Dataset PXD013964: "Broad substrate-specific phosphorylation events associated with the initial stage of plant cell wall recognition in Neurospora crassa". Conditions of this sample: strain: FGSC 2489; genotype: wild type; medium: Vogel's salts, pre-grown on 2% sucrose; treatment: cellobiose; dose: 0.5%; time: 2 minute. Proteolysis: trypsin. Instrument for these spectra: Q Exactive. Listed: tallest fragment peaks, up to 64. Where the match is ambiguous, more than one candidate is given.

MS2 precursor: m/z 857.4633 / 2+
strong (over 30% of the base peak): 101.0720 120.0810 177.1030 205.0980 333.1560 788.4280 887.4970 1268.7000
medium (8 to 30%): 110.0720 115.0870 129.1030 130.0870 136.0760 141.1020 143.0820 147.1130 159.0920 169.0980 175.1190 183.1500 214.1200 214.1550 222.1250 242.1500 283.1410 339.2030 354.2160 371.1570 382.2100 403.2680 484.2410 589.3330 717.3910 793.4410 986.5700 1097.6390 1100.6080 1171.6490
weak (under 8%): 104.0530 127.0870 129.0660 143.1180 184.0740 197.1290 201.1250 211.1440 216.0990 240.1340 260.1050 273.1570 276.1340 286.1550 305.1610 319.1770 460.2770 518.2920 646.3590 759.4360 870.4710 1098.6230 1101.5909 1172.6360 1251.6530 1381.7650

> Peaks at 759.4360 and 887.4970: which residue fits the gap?
The observed gap, 128.0610, agrees with the residue mass of glutamine (Q), 128.0586.

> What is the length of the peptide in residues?
Residues: 16.

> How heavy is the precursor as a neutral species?
The calculation (m/z − 1.00728) × 2 returns 1712.912 Da.

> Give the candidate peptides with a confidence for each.
AAASTNTPIQLWALEK
Match confidence: 0.99

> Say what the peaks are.
147.1130  y1
460.2770  y4
646.3590  y5
759.4360  y6
887.4970  y7
1097.6390  y9
143.0820  b2
214.1200  b3
129.1030  y1-H2O
130.0870  y1-NH3
870.4710  y7-NH3
283.1410  b4-H2O
115.0870  a2
101.0720  imm. Q
159.0920  imm. W

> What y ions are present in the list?
y1, y4, y5, y6, y7 and y9.

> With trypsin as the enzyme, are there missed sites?
None present.